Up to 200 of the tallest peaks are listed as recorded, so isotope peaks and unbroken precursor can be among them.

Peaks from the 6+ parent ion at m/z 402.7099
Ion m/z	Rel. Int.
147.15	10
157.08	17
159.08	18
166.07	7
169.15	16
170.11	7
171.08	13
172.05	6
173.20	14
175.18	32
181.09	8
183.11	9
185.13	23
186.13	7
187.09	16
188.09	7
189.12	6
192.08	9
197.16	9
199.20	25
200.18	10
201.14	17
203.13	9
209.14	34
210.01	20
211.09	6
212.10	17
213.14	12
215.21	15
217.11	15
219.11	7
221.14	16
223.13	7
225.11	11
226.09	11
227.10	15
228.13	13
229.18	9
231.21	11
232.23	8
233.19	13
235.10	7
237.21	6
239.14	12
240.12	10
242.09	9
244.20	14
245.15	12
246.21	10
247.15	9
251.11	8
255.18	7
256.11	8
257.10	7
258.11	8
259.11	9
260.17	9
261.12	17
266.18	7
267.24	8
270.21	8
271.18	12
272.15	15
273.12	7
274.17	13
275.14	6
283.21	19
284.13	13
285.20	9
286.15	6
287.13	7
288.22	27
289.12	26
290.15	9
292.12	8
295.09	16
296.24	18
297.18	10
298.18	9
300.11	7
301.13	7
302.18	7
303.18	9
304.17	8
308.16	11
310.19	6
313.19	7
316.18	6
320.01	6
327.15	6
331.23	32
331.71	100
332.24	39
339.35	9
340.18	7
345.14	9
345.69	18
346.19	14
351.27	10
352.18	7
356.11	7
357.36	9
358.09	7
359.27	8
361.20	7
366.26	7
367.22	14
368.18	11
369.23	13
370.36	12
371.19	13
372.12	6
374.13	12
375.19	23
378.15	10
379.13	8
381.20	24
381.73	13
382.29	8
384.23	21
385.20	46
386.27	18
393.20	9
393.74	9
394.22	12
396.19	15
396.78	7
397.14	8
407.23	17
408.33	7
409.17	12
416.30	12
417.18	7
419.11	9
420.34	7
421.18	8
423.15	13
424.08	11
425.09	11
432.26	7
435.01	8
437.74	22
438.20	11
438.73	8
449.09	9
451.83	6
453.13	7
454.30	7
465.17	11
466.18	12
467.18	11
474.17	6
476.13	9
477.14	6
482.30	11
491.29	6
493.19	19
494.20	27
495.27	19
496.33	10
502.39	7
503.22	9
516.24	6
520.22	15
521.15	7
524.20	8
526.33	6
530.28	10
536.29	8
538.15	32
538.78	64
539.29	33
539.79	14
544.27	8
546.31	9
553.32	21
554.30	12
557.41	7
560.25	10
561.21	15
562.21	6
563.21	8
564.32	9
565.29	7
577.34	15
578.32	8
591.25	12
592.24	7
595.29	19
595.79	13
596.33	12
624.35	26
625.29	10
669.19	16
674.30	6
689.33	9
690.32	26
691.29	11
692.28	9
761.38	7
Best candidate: AHVDDMPNALSALSDLHAHKLR, 99%
Molecular formula: C103H167N33O32S
Calculated monoisotopic mass: 2410.2176 Da
Precursor mass error: -0.8 ppm
Matched intensity: 12%
Backbone bonds with an ion: 11 of 21
Organism: Homo sapiens
Termini: one end was not made by the enzyme
Residues the ladder does not order: A1-H2, P7-L13, S14-H17
Fragment assignments: 175.18 y1, 288.22 y2, 416.30 y3, 553.32 y4, 624.35 y5, 538.78 y9++, 209.14 b2, 308.16 b3, 423.15 b4, 538.15 b5, 669.19 b6, 181.09 a2, 625.29 y5 isotope

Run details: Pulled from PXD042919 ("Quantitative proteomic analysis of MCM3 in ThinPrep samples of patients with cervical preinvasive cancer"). The material is from Homo sapiens. Recorded for this sample: material: cervical cytology cells (ThinPrep liquid-based sample); method: Orbitrap Fusion Lumos, DDA. Digested with trypsin. MS2 resolution: low (0.5 m/z tolerance).